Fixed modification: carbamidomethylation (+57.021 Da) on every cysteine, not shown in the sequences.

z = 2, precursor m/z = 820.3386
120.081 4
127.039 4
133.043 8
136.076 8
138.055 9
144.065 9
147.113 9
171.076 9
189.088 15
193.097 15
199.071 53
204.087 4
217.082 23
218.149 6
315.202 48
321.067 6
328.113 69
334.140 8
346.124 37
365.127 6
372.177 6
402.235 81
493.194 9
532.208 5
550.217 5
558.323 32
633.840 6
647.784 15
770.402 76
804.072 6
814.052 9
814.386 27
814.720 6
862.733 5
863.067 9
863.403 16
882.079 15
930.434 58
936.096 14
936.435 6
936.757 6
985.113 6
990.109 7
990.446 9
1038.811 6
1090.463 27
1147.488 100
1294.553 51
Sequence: DTEFGCCPDGVSPAK - near certain, 99%
Modifications: only the fixed ones; Theoretical neutral mass: 1638.6654 Da; Precursor error: -1.7 ppm; Matched intensity: 78%; Bonds covered: 11 of 14; Protein: Papilin (NEZAVI_LOCUS8864, A0A9P0HCF2); Organism: Nezara viridula; Order taken from the database: D1-T2, P8-D9, G10-V11
Fragment assignments: 147.113 [y1+]; 218.149 [y2+]; 315.202 [y3+]; 402.235 [y4+]; 558.323 [y6+]; 770.402 [y8+]; 930.434 [y9+]; 1090.463 [y10+]; 1147.488 [y11+]; 1294.553 [y12+]; 647.784 [y12++]; 217.082 [b2+]; 346.124 [b3+]; 493.194 [b4+]; 550.217 [b5+]; 199.071 [b2-H2O+]; 328.113 [b3-H2O+]; 532.208 [b5-H2O+]; 189.088 [a2+]; 321.067 [internal CC]; 334.140 [internal EFG]; 365.127 [internal FGC]; 120.081 [imm. F]; 133.043 [imm. C(cam)]

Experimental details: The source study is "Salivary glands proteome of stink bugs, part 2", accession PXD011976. Sample origin: Nezara viridula. Sample conditions: material: salivary glands; sex and stage: mature female; extract: soluble protein extract, trypsin digest. The digesting enzyme was trypsin. The peptides were measured on Q Exactive Plus.